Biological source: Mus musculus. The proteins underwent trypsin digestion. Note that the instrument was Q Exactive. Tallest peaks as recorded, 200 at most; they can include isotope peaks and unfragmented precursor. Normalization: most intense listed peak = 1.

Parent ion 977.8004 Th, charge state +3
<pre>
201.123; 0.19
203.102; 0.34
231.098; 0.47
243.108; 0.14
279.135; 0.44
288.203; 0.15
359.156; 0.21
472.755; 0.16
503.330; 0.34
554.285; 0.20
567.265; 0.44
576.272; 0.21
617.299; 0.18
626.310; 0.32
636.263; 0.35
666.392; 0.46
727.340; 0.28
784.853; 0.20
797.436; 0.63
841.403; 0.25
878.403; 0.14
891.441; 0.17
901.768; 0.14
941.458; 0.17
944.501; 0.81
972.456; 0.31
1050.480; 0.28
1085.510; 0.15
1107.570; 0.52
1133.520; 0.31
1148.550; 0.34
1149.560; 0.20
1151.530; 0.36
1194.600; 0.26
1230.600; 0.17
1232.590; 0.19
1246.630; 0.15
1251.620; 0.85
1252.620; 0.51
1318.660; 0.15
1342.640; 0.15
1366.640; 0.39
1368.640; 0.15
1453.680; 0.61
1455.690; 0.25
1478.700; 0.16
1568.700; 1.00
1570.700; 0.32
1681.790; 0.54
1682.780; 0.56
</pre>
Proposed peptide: TEQNYKNTATVLDSDGSYFMYSKLR
Confidence: confident, 99%
Formula: C128H195N33O44S | Theoretical neutral mass: 2930.3756 Da | Share of listed intensity explained: 84% | Cleavages seen: 18 of 24 | Measured neutral mass: 2930.379 Da | Order not fixed by the main ion series: T1-E2, N4-Y5, K6-N7, T8-A9, S22-K23, L24-R25
Fragment matches:
y2	288.203
y4	503.330
y5	666.392
y6	797.436
y7	944.501
y7^2	472.755
y8	1107.570
y8^2	554.285
y9	1194.600
y10	1251.620
y10^2	626.310
y11	1366.640
y12	1453.680
y12^2	727.340
y13	1568.700
y13^2	784.853
y14	1681.790
y14^2	841.403
y16^2	941.458
y20^2	1148.550
b2	231.098
b3	359.156
b5	636.263
b7	878.403
b9	1050.480
b10	1151.530
b10^2	576.272
b13	1478.700
b20^2	1133.520
y23-NH3^2	1342.640
b10-H2O^2	567.265
b11-H2O	1232.590
b11-NH3^2	617.299
a2	203.102
internal-TV	201.123
internal-QN	243.108
y10 13C	1252.620
y14 13C	1682.780